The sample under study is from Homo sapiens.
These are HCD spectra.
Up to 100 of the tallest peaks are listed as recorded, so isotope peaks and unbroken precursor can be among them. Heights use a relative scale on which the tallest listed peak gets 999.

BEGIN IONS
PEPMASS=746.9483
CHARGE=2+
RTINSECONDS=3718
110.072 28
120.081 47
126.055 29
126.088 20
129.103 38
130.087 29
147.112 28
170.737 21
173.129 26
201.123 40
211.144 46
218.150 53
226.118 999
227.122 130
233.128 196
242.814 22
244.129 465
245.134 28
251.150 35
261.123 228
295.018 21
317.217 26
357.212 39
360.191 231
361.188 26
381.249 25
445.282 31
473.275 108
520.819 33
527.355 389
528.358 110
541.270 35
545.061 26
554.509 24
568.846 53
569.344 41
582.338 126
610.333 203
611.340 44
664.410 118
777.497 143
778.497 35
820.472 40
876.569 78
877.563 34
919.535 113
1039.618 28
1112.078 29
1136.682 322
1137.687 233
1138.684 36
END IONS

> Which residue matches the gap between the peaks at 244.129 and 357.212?
The distance between the peaks is 113.083, which fits the residue mass of leucine or isoleucine (L/I), 113.084.

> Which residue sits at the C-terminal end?
It is lysine (K).

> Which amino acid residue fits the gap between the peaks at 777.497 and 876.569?
Subtraction gives 99.072, which matches the residue mass of valine (V) (99.068).

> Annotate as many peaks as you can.
110.072: imm. H; 129.103: y_1-H2O; 130.087: y_1-NH3; 147.112: y_1; 201.123: y_2-NH3; 211.144: internal LP; 218.150: y_2; 226.118: b_2-H2O; 227.122: b_2-H2O iso1; 233.128: internal PY-CO; 244.129: b_2; 245.134: b_2 iso1; 251.150: internal LH; 261.123: internal PY; 317.217: y_3; 357.212: b_3; 360.191: internal PYV; 381.249: internal PLVA; 473.275: internal LPYV; 527.355: y_5; 528.358: y_5 iso1; 568.846: y_10(2+); 569.344: y_10(2+) iso1; 610.333: internal PYVLH; 611.340: internal PYVLH iso1; 664.410: y_6; 777.497: y_7; 778.497: y_7 iso1; 876.569: y_8; 1039.618: y_9; 1136.682: y_10; 1137.687: y_10 iso1; 1138.684: y_10 iso2

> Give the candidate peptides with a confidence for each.
[Carbamyl]-SLLPYVLHPLVAK
Est. probability: 0.99

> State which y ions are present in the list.
y1, y2, y3, y5, y6, y7, y8, y9 and y10.

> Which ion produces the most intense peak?
For m/z 226.118, the assignment is b_2-H2O: the first 2 residues (SL), charge 1+ after loss of water.